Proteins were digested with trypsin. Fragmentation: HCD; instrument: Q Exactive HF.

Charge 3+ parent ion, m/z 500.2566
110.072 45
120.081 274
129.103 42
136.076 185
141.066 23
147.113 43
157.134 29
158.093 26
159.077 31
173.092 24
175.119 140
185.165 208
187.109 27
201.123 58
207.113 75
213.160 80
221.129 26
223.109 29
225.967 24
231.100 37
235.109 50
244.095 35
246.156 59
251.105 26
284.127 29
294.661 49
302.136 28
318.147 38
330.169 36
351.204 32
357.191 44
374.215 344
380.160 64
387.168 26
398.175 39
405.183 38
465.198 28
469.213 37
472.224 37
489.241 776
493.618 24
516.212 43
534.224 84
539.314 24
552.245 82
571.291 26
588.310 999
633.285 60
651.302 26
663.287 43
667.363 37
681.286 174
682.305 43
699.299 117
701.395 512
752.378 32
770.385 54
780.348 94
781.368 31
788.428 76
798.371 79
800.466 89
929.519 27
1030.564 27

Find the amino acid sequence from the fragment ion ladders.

The neutral mass is 1497.748 Da for the 3+ precursor at m/z 500.2566.

From the C-terminus, the y series, with water plus one proton (19.018) as its origin:
y1 175.119: +156.101 = R
y2 246.156: +71.037 = A
y3 374.215: +128.059 = Q
y4 489.241: +115.026 = D
y5 588.310: +99.069 = V
y6 701.395: +113.085 = L/I
y7 800.466: +99.071 = V
y8 929.519: +129.053 = E
y9 1030.564: +101.045 = T
Beyond the last y ion, up to the whole peptide (MH+): 468.19 = an unresolved gap

The b series goes from the N-terminus, and its starting value is a proton (1.007):
b2 235.109: +234.102 = a gap (could be A + Y, or F + S, or H + P, in either order)
b3 398.175: +163.066 = Y
b4 469.213: +71.038 = A
b6 699.299: +230.086 = a gap (could be E + T, in either order)
b7 798.371: +99.072 = V

Putting the steps together: <gap 234.102>YATEVLVDQAR. This is not a full sequence. Each L may be isoleucine.

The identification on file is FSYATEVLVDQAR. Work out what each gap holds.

234.102: FS, 234.100 by calculation
Its calculated mass is 1497.746 Da, and the precursor gives 1497.748.

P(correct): 99%
Annotation: {"imm. F": 120.081, "imm. Y": 136.076, "y1-NH3": 158.093, "int(AT)": 173.092, "y1": 175.119, "int(VL-CO)": 185.165, "a2": 207.113, "int(VL)": 213.160, "int(SY-CO)": 223.109, "int(TE)": 231.100, "b2": 235.109, "int(DQ)": 244.095, "y2": 246.156, "int(SY)": 251.105, "int(ATE-H2O)": 284.127, "y5++": 294.661, "int(ATE)": 302.136, "int(TEV)": 330.169, "y6++": 351.204, "y3-NH3": 357.191, "y3": 374.215, "b3-H2O": 380.160, "b3": 398.175, "int(YATE)": 465.198, "b4": 469.213, "y4-NH3": 472.224, "y4": 489.241, "b5-H2O": 552.245, "y5-NH3": 571.291, "y5": 588.310, "b6-H2O": 681.286, "b6": 699.299, "y6": 701.395, "b7-H2O": 780.348, "b7": 798.371, "y7": 800.466, "y8": 929.519, "y9": 1030.564}